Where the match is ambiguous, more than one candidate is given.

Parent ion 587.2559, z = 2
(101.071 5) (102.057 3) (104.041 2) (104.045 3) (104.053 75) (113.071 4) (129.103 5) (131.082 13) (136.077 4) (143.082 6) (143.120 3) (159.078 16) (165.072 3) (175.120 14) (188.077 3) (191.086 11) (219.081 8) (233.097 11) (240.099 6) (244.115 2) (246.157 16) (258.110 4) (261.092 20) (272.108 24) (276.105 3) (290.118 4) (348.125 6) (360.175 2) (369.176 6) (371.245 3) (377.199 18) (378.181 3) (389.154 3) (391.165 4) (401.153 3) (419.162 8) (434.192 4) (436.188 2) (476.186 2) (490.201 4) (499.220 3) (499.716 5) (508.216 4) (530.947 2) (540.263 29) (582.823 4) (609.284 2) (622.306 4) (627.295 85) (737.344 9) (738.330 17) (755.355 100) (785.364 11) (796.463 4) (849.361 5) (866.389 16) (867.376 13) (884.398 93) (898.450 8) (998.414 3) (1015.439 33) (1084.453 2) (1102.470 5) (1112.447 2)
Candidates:
* ASMEQSYMAR	good
Modified residues: none
Chemical formula: C47H76N14O17S2
Calculated monoisotopic mass: 1172.4954 Da
Error: +1.5 ppm
Backbone bonds with an ion: 9 of 9
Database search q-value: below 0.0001
Protein: Pyruvate:ferredoxin oxidoreductase (nifJ, A0A4P6HK05)
Protein positions: 1149-1158
Order taken from the database: none
Peak assignments: 101.071: imm(Q), 102.057: imm(E), 104.053: imm(M), 131.082: a2, 136.077: imm(Y), 159.078: b2, 175.120: y1, 191.086: int(SM-CO), 219.081: int(SM), 233.097: int(ME-CO), 240.099: int(EQ-H2O), 246.157: y2, 258.110: int(EQ), 261.092: int(ME), 272.108: b3-H2O, 290.118: b3, 348.125: int(SME), 360.175: y3-NH3, 369.176: y6-H2O++, 377.199: y3, 378.181: y6++, 389.154: int(MEQ), 391.165: a4, 401.153: b4-H2O, 419.162: b4, 434.192: y7-NH3++, 476.186: int(SMEQ), 499.220: y8-H2O++, 540.263: y4, 609.284: y5-H2O, 627.295: y5, 737.344: y6-H2O, 738.330: y6-NH3, 755.355: y6, 866.389: y7-H2O, 867.376: y7-NH3, 884.398: y7, 998.414: y8-NH3, 1015.439: y8, 1084.453: y9-H2O, 1102.470: y9

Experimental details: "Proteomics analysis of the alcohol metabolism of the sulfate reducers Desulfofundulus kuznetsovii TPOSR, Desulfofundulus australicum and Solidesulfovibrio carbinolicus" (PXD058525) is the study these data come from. Sample details: material: cells; genotype: wild type; treatment: electron donor: ethanol; dose: 20 mM; medium: sulfate basal medium with cobalt and vitamin B12; time: mid-exponential phase. Enzyme: trypsin. Fragment spectra were generated by HCD and measured on Orbitrap Exploris 480.